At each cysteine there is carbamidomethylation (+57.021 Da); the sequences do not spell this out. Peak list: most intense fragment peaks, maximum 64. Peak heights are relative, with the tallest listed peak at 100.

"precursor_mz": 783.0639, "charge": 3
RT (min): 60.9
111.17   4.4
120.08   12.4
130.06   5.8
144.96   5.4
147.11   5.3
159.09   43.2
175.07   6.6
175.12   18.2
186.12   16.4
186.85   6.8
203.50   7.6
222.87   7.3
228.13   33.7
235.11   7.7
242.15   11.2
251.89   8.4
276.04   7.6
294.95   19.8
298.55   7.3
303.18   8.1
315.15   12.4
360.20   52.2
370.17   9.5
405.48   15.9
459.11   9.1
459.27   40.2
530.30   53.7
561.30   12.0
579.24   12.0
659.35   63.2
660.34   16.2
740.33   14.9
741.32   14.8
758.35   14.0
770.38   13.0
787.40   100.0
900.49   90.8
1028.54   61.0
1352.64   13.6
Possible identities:
1. ETWQNVSFLNVQLQEAVGQR isolated at M+1	very likely, 90%
Modifications: none
Elemental formula: C103H160N30O33
Calculated monoisotopic mass: 2345.1764 Da
Backbone bonds with an ion: 10 of 19
Protein match: Gamma-tubulin complex component 5 (TUBGCP5, Q96RT8)
Neutral mass: 2346.170 Da (M+1 peak)
Peak labels: y1 (175.12), y2 (303.18), y3 (360.20), y4 (459.27), y5 (530.30), y6 (659.35), y7 (787.40), y8 (900.49), y9 (1028.54), b6 (758.35), y7-NH3 (770.38), b6-H2O (740.33), b6-NH3 (741.32), internal LN (228.13), internal SF (235.11), internal QL (242.15), internal WQ (315.15), imm. F (120.08), imm. W (159.09)

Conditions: Organism(s): Homo sapiens. Protease for the digest: trypsin. The peptide ions were fragmented by HCD.